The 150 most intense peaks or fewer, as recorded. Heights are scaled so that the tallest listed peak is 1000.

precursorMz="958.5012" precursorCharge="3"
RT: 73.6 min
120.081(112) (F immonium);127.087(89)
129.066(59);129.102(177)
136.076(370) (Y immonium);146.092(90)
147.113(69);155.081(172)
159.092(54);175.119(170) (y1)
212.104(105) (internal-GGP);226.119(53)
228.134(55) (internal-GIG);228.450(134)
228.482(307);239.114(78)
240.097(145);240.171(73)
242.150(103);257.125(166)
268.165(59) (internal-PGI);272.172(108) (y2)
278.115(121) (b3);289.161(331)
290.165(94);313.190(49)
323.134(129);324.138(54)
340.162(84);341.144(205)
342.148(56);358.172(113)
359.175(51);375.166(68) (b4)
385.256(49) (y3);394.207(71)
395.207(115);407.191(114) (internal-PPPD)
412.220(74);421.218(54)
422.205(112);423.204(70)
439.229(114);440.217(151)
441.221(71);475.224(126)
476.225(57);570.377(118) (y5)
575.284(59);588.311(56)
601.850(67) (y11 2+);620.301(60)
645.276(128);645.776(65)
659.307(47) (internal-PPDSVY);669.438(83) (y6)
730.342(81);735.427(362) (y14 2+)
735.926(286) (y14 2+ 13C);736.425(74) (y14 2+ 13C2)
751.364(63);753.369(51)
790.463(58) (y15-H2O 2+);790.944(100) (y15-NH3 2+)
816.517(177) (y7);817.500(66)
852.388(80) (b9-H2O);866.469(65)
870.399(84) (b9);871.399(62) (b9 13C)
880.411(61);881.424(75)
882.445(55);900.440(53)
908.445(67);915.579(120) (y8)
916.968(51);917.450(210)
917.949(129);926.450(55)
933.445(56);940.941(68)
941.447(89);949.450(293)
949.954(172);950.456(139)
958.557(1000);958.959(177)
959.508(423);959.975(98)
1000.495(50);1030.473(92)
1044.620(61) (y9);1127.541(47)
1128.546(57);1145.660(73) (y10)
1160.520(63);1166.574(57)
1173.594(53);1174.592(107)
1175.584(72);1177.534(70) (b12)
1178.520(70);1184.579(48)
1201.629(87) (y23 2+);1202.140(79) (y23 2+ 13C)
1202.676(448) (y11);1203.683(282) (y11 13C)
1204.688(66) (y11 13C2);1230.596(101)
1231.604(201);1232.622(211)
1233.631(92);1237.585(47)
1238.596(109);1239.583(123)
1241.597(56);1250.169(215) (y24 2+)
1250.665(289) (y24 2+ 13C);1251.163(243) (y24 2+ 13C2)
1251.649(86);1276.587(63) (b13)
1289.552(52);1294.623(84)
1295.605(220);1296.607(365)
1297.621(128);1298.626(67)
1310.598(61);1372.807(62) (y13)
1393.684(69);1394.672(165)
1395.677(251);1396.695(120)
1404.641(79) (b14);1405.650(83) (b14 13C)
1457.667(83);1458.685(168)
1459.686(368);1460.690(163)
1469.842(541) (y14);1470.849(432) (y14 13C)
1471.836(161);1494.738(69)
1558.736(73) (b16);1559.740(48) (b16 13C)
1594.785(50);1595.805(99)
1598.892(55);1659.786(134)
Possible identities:
#1 YGGPPPDSVYSGVQPGIGTEVFVGKIPR - 0.99
PTMs: none | Molecular formula: C132H201N33O39 | Theoretical neutral mass: 2872.4759 Da | Matched intensity: 34% | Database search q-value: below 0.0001 | Source protein: Heterogeneous nuclear ribonucleoprotein R (HNRNPR, O43390) | Protein positions: 147-174 | Taxon: Homo sapiens | Order not fixed by the main ion series: Y1-G3, P6-V9, Y10-G12, G24-K25

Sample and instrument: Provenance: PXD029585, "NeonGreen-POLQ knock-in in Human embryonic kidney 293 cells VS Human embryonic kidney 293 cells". Source species: Homo sapiens. The sample: strain: HEK-293T; material: nuclear extract; extract: mNeonGreen-Trap immunoprecipitation. Enzyme: trypsin. Fragment spectra were generated by HCD and measured on Orbitrap Exploris 480.